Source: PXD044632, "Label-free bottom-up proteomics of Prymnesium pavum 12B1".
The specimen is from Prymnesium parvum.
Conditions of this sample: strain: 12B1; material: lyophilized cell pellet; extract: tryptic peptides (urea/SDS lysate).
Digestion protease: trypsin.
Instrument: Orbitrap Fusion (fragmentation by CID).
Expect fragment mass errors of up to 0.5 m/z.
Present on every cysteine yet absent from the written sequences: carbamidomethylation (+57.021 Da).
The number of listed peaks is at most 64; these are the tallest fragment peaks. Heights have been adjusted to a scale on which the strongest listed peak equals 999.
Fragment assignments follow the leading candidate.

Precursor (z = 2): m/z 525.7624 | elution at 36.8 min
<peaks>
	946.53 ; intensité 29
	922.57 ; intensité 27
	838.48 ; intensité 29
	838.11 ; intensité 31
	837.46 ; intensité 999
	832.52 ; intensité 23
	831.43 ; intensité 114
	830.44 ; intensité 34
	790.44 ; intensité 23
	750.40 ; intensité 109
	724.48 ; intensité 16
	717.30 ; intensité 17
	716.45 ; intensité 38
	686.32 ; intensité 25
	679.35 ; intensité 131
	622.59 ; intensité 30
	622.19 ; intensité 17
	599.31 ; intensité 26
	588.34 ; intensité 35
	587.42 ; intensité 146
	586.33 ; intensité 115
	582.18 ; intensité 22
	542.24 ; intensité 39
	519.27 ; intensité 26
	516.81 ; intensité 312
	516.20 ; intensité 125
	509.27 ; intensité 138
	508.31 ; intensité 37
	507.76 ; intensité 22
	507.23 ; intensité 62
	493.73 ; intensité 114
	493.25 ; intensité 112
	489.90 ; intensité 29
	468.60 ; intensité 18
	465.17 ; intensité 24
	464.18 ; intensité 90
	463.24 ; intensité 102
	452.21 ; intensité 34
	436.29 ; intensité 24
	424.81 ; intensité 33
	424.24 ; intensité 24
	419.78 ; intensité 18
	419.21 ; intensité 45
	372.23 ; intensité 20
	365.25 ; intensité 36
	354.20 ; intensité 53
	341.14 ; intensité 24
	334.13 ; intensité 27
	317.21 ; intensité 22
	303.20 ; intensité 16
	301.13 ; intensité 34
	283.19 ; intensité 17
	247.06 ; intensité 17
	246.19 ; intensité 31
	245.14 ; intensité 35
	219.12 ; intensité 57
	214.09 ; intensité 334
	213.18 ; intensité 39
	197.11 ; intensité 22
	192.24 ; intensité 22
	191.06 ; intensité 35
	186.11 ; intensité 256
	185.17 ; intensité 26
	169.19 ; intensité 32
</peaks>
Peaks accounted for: 365.25 y3 | 452.21 y4 | 509.27 y5 | 679.35 y7 | 750.40 y8 | 837.46 y9 | 419.21 y9²⁺ | 214.09 b2 | 301.13 b3 | 372.23 b4 | 542.24 b6 | 599.31 b7 | 686.32 b8 | 197.11 b2-NH3 | 283.19 b3-H2O | 354.20 b4-H2O | 186.11 a2 | 516.81 p-H2O²⁺
Suggested sequence: NVSAGLGSSMK - almost certain, 99%
Modifications: none
Backbone bonds with an ion: 6 of 10
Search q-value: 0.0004
Protein: Carbamoyl-phosphate synthase (glutamine-hydrolyzing) (AB1Y20_015083, A0AB34JXG6)